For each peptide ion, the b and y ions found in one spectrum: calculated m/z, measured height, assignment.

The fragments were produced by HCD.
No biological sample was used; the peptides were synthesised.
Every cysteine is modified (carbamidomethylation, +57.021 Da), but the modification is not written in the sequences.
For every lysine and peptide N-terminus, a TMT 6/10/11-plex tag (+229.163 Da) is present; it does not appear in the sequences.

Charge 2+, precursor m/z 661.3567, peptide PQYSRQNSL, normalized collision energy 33
[
219.134, 4299 [y2]
431.243, 6899 [b5^2]
455.282, 6498 [b2]
495.272, 4399 [b6^2]
552.293, 4299 [b7^2]
595.809, 9999 [b8^2]
617.337, 1800 [y5]
618.345, 7597 [b3]
704.369, 3999 [y6]
705.377, 7099 [b4]
861.478, 2400 [b5]
867.432, 3601 [y7]
995.490, 2600 [y8]
]

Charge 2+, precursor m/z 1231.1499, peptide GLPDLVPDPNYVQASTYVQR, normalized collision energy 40
[
175.119, 1100 [y1]
287.192, 5400 [b1]
303.178, 300 [y2]
400.276, 5097 [b2]
402.246, 300 [y3]
497.328, 200 [b3]
565.309, 400 [y4]
612.355, 9999 [b4]
666.357, 300 [y5]
725.440, 3601 [b5]
753.389, 400 [y6]
824.508, 2099 [b6]
952.485, 600 [y8]
1036.588, 900 [b8]
1051.553, 400 [y9]
1214.616, 400 [y10]
1410.747, 100 [b11]
1425.712, 8398 [y12]
1637.792, 900 [y14]
1849.944, 200 [y16]
]

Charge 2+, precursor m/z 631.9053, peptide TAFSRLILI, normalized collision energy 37
[
132.102, 1100 [y1]
245.186, 5097 [y2]
331.218, 4099 [b1]
358.270, 200 [y3]
396.732, 9999 [b5^2]
402.255, 3200 [b2]
453.274, 3999 [b6^2]
466.800, 200 [y8^2]
509.816, 7099 [b7^2]
549.323, 4499 [b3]
566.358, 7797 [b8^2]
627.455, 200 [y5]
636.355, 1700 [b4]
714.487, 700 [y6]
792.457, 300 [b5]
861.556, 1300 [y7]
905.541, 200 [b6]
932.593, 2600 [y8]
1018.625, 500 [b7]
1131.709, 200 [b8]
]